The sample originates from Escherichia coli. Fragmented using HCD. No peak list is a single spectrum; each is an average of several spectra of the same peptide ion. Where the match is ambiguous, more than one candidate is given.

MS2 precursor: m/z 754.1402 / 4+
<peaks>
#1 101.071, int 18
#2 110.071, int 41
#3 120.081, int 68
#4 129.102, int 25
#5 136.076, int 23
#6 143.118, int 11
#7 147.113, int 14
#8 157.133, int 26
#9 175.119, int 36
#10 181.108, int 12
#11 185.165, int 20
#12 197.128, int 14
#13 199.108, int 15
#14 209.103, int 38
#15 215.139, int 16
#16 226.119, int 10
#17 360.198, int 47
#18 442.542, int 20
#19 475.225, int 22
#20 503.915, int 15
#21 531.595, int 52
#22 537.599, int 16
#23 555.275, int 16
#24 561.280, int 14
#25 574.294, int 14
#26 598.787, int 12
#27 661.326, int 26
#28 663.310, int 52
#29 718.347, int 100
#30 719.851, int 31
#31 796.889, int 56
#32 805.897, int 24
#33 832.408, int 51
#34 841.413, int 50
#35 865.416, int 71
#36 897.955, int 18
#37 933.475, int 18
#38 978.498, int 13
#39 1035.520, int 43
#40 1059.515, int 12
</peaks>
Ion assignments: 175.12 (y(1) +R), 360.20 (y(3) +AN), 475.23 (y(4) +D), 574.29 (y(5) +V), 661.33 (y(6) +S), 718.35 (y(7) +G), 865.42 (y(8) +F), 978.50 (y(9) +L), 1035.52 (y(10) +G), 209.10 (b(2) +HA), 1059.52 (b(10)), 598.79 (b(11)++ +H), 663.31 (b(12)++ +E), 442.54 (b(12)+++), 719.85 (b(13)++ +I), 503.92 (b(14)+++ +A), 805.90 (b(15)++ +T), 537.60 (b(15)+++), 841.41 (b(16)++ +A), 561.28 (b(16)+++), 897.96 (b(17)++ +I), 933.48 (b(18)++ +A), 796.89 (b(15)-H2O++), 832.41 (b(16)-H2O++), 181.11 (a(2)), 197.13 (internal TL-H2O), 215.14 (internal TL), 110.07 (imm. H), 120.08 (imm. F)
Best match: HATLAGHSFHHEIATAIALGLFGSVDANR, 99%
Modifications: none
Monoisotopic mass: 3012.5318 Da
Intensity explained: 80%
Species: Escherichia coli